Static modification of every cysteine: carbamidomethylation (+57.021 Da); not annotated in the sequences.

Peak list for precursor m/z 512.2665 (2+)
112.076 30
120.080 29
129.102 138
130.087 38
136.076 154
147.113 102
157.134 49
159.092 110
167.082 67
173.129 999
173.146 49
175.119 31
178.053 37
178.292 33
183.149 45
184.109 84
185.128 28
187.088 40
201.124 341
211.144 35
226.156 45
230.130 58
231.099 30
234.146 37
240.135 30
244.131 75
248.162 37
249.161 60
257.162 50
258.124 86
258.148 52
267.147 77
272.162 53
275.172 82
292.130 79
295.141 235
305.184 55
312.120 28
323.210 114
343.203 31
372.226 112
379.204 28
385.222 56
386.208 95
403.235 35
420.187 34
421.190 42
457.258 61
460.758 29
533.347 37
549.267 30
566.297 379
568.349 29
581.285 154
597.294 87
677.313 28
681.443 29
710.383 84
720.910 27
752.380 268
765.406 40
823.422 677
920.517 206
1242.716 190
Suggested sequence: SLAWYQQK - moderate, 70%; or SIAWYQQK - very low, 30%
Mass alone cannot separate the I and L versions.
Measured neutral mass: 1022.518 Da
Marked peaks under the best match:
112.076 30 none
120.080 29 none
129.102 138 y1-H2O
130.087 38 y1-NH3
136.076 154 immonium Y
147.113 102 y1
157.134 49 int LA-CO
159.092 110 immonium W
167.082 67 none
173.129 999 a2
173.146 49 none
175.119 31 none
178.053 37 none
178.292 33 none
183.149 45 none
184.109 84 none
185.128 28 int LA
187.088 40 none
201.124 341 b2
211.144 35 none
226.156 45 none
230.130 58 int AW-CO
231.099 30 none
234.146 37 none
240.135 30 none
244.131 75 none
248.162 37 none
249.161 60 none
257.162 50 y2-H2O
258.124 86 int AW
258.148 52 y2-NH3
267.147 77 none
272.162 53 b3
275.172 82 y2
292.130 79 int YQ
295.141 235 none
305.184 55 none
312.120 28 none
323.210 114 none
343.203 31 none
372.226 112 none
379.204 28 none
385.222 56 y3-H2O
386.208 95 y3-NH3
403.235 35 y3
420.187 34 int YQQ
421.190 42 int AWY
457.258 61 none
460.758 29 none
533.347 37 none
549.267 30 y4-NH3
566.297 379 y4
568.349 29 none
581.285 154 none
597.294 87 none
677.313 28 none
681.443 29 none
710.383 84 none
720.910 27 none
752.380 268 y5
765.406 40 none
823.422 677 y6
920.517 206 none
1242.716 190 none

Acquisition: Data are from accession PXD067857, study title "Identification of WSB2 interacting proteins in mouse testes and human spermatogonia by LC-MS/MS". The study covers Homo sapiens and Mus musculus. Sample conditions: material: spermatogonia cell line lysate; treatment: control IgG pull-down. Protein cleavage by trypsin. Instrument used: Orbitrap Fusion Lumos. These are deconvoluted peaks, so an ion of higher charge, the precursor included, can appear at its 1+ m/z.